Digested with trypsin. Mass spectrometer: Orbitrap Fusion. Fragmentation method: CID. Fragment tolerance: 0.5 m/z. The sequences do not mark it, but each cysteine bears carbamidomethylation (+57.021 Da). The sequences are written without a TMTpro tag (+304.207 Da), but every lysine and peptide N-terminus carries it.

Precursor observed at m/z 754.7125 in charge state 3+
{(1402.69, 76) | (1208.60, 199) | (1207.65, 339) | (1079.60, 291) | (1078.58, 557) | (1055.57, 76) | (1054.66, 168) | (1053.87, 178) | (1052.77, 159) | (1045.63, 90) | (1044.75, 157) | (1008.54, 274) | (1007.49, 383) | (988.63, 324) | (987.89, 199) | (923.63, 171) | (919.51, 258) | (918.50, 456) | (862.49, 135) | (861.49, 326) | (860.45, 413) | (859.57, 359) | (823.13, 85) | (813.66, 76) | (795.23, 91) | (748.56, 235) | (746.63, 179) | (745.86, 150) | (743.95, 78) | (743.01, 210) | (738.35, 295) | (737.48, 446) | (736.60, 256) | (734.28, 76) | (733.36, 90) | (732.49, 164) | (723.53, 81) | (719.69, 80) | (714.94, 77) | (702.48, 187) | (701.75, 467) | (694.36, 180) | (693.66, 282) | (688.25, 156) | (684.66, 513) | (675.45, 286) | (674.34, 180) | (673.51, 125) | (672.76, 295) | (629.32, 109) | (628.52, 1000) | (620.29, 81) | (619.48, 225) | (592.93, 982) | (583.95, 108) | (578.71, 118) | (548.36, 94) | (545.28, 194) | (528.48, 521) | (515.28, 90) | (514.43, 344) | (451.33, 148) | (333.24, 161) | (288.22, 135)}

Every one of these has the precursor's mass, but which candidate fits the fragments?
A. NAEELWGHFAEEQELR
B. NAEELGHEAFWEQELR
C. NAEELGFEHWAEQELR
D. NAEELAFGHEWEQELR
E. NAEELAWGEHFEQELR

The answer is B, NAEELGHEAFWEQELR. The matched b and y ions number 13 for A, 23 for B, 15 for C, 15 for D and 12 for E.

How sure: very high, 99%
Peak annotations: {"288.22": "y2", "528.48": "b7++", "545.28": "y4", "583.95": "b8-H2O++", "592.93": "b8++", "619.48": "b9-H2O++ or b3", "628.52": "b9++", "672.76": "y10++", "674.34": "y5", "701.75": "b10++ or y11++", "795.23": "b11++", "813.66": "y13-H2O++", "859.57": "b12++", "860.45": "y6", "918.50": "b6", "919.51": "b6 M+1", "923.63": "b13++", "987.89": "b14++", "1007.49": "y7", "1008.54": "y7 M+1", "1044.75": "b15++", "1055.57": "b7", "1078.58": "y8", "1079.60": "y8 M+1", "1207.65": "y9", "1208.60": "y9 M+1", "1402.69": "b10"}